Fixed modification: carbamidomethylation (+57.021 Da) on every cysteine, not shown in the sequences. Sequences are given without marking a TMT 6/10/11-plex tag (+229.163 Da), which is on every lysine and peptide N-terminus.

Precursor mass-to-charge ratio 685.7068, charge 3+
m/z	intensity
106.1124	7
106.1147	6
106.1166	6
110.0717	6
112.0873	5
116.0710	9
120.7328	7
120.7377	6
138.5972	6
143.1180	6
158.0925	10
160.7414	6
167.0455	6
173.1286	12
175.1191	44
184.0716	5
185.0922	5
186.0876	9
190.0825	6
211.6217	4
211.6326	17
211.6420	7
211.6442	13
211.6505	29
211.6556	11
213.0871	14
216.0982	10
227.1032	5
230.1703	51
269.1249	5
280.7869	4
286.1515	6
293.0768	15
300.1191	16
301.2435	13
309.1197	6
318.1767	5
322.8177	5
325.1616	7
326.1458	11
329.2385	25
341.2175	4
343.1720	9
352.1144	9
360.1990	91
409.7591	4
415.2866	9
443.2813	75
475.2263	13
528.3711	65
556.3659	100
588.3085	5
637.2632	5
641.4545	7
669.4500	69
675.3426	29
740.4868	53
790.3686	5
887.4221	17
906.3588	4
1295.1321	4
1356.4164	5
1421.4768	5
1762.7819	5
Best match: VNLLAVTNNPDSLDGQR
Confidence: secure
Molecular formula: C84[13C]4H148N25[15N]O30
Monoisotopic mass: 2054.0959 Da
Error: +1.3 ppm
Share of listed intensity explained: 74%
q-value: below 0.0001
Species: Drosophila melanogaster
Neutral mass: 2054.099 Da
Order taken from the database: V6-N9, G15-Q16
Fragment annotation:
- 175.1191: y1 +R
- 360.1990: y3 +GQ
- 475.2263: y4 +D
- 588.3085: y5 +L
- 675.3426: y6 +S
- 790.3686: y7 +D
- 887.4221: y8 +P
- 329.2385: b1 +V
- 443.2813: b2 +N
- 556.3659: b3 +L
- 669.4500: b4 +L
- 740.4868: b5 +A
- 158.0925: y1-NH3
- 286.1515: y2-NH3
- 343.1720: y3-NH3
- 301.2435: a1
- 415.2866: a2
- 528.3711: a3
- 641.4545: a4
- 185.0922: int(PD-CO)
- 186.0876: int(GQ)
- 213.0871: int(PD)
- 216.0982: int(TN)
- 300.1191: int(PDS)
- 326.1458: int(NNP)
- 341.2175: int(NLL)
- 112.0873: imm. R-NH3
- 230.1703: tag ion

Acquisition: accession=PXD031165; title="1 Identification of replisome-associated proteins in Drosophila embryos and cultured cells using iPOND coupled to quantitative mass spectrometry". Sample organism: Drosophila melanogaster. Conditions of this sample: material: whole embryos; time: 3-5 h after egg laying (post-MZT); extract: iPOND streptavidin pull-down of EdU-labelled nascent chromatin; multiplexed conditions: EdU pulse and thymidine chase replicates. Proteolysis was carried out with trypsin. The peptide ions were fragmented by HCD.